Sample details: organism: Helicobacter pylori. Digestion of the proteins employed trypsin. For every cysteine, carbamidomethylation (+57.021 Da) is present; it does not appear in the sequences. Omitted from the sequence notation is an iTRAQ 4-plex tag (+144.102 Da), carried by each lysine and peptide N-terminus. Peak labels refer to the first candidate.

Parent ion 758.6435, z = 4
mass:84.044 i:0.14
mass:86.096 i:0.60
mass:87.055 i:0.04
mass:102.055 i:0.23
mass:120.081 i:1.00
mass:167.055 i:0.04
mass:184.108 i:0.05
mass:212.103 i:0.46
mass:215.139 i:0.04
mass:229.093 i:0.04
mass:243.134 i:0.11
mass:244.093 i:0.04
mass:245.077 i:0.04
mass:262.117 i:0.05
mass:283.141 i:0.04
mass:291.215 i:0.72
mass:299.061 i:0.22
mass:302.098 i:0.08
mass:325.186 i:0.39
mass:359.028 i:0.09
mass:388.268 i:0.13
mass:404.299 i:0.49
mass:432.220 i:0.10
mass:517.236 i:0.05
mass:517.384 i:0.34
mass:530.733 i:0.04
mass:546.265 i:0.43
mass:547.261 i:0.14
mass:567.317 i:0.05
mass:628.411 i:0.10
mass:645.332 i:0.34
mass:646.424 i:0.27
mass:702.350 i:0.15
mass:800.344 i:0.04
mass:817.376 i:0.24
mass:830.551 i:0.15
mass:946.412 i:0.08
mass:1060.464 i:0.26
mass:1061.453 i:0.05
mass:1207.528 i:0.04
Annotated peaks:
mz,ion
84.04,Imm-E-H2O
86.10,Imm-L/I
87.06,Imm-N
102.06,Imm-E
120.08,Imm-F
184.11,PN-CO internal
212.10,PN internal
215.14,LE-CO internal
229.09,NN internal
243.13,LE internal
244.09,EN internal
245.08,DE internal
262.12,GGF internal
283.14,APN internal
291.22,y1+
302.10,GDE internal
325.19,PNI internal
404.30,y2+
432.22,b3+
517.38,y3+
546.27,b4+
567.32,PNILE internal
628.41,y4-H2O+
645.33,b5+
646.42,y4+
702.35,b6+
800.34,b7-NH3+
817.38,b7+
830.55,y6+
946.41,b8+
1060.46,b10+
1207.53,b11+
Sequence: DATNVGDEGGFAPNILENNEALELLK - 99%
Molecular formula: C126[13C]6H211N33[15N]2O46 | Share of listed intensity explained: 90% | Backbone bonds with an ion: 13 of 25 | Measured neutral mass: 3030.545 Da | Order taken from the database: D1-T3, A12-E20, A21-L22